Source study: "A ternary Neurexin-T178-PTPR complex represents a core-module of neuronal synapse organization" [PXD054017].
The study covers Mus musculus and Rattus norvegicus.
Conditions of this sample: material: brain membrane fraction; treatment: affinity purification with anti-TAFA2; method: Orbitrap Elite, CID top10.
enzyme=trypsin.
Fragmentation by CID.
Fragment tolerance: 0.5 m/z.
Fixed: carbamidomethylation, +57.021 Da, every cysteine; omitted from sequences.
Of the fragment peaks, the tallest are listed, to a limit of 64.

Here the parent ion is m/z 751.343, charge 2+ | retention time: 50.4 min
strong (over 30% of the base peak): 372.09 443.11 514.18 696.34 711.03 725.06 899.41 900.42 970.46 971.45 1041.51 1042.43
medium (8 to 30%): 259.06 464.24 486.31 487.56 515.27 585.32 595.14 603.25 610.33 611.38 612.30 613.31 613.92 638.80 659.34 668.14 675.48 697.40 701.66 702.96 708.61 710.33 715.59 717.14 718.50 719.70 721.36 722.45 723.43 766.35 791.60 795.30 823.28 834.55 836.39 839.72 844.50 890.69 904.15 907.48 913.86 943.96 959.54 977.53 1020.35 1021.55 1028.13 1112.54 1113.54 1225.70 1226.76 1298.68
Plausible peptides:
1) EM[Oxidation]LAAACQM[Oxidation]FLGK (firm, 99%)
Share of listed intensity explained: 51%
Bond coverage: 8 of 12
Observed mass: 1500.671 Da
Stretches of unproven order: E1-M2, C7-Q8, F10-L11, G12-K13
Assignments: 464.24: y4 | 611.38: y5 | 899.41: y7 | 970.46: y8 | 1041.51: y9 | 1112.54: y10 | 1225.70: y11 | 613.31: y11^2 | 603.25: b6 | 1298.68: b11 | 259.06: b2-H2O | 372.09: b3-H2O | 514.18: b5-H2O | 585.32: b6-H2O | 1020.35: b9-H2O | 515.27: b5-H2O iso1 | 900.42: y7 iso1 | 971.45: y8 iso1 | 1021.55: b9-H2O iso1 | 1042.43: y9 iso1 | 1113.54: y10 iso1 | 1226.76: y11 iso1